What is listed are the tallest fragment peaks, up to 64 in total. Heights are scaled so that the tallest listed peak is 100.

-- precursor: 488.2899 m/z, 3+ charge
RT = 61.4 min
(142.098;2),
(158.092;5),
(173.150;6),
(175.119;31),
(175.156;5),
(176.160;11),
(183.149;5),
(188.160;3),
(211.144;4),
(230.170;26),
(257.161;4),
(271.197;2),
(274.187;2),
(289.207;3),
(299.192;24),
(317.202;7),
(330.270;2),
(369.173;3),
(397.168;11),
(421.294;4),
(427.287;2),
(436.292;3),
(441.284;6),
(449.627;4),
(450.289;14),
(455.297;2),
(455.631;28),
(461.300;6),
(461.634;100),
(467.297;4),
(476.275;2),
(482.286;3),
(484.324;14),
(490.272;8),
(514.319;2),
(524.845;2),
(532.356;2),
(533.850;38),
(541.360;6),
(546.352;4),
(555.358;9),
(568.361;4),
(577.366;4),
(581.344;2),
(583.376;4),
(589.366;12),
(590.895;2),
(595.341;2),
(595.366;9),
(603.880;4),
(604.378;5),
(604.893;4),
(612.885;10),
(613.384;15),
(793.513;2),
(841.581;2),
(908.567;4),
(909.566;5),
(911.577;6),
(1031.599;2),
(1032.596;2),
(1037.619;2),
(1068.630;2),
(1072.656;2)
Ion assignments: y1 +R = 175.119, y2 +V = 274.187, y4 +PI = 484.324, y5 +K[TMT6plex] = 841.581, y5++ = 421.294, y7++ +PQ = 533.850, b1 +[TMT6plex]-S[Phospho] = 397.168, b4++ +PQK[TMT6plex] = 490.272, b6++ +PI = 595.341, y1-NH3 = 158.092, y2-NH3 = 257.161, y4-NH3 = 467.297, b4-H3PO4++ = 441.284, b6-H3PO4++ = 546.352, a1 = 369.173, parent-H3PO4+++ = 455.631, parent-H2O+++ = 482.286, int. PQK[TMT6plex] = 583.376, int. PQK[TMT6plex]PI = 793.513, whole tag = 230.170
Call: [TMT6plex]-S[Phospho]PQK[TMT6plex]PIVR (confidence 99%)
Error: +0.3 ppm; Explained intensity: 38%; From protein: Serine/threonine-protein kinase B-raf (BRAF, P15056); Protein positions: 151-158; Taxon: Homo sapiens; Observed mass: 1461.848 Da; Residues whose order the peaks leave open: P2-Q3, P5-I6

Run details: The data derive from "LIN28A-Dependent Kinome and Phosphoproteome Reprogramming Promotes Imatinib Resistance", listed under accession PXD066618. Species of origin: Homo sapiens. Conditions of this sample: material: cells; medium: IMDM with GlutaMAX and 10% fetal bovine serum; extract: pSer/pThr phosphopeptides (Ti4+-IMAC). The proteins underwent trypsin digestion. Spectra from Q Exactive Plus, fragmentation method HCD.